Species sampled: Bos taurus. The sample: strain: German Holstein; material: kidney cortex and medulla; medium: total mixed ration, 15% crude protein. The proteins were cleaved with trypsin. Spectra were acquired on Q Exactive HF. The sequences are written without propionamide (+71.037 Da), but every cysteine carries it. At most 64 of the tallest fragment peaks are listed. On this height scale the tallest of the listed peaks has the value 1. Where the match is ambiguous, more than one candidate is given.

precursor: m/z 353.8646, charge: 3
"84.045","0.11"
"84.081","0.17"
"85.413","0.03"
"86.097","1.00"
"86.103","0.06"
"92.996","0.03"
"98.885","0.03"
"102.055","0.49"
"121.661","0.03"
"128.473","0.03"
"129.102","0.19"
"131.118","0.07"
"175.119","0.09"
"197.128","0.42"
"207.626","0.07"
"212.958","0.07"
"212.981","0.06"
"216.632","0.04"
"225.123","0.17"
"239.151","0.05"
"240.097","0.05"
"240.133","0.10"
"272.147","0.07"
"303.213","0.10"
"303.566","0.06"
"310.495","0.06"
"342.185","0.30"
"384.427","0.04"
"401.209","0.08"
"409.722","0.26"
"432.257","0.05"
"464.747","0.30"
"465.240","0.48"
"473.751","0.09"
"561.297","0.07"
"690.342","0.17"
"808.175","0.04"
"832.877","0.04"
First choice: LQKEEEKR (high, 99%)
Calculated mass: 1058.5720 Da
Precursor mass error: -0.0 ppm
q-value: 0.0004
Protein's organism: Bos taurus
Observed mass: 1058.572 Da
Explained peaks:
y(1): 175.119
y(2): 303.213
y(3): 432.257
y(3)++: 216.632
y(4): 561.297
y(5): 690.342
y(6)++: 409.722
y(7)++: 473.751
y(3)-H2O++: 207.626
y(4)-H2O++: 272.147
y(6)-NH3++: 401.209
y(7)-H2O++: 464.747
y(7)-NH3++: 465.240
b(2)-NH3: 225.123
immonium E-H2O: 84.045
immonium K-NH3: 84.081
immonium L/I: 86.097
immonium E: 102.055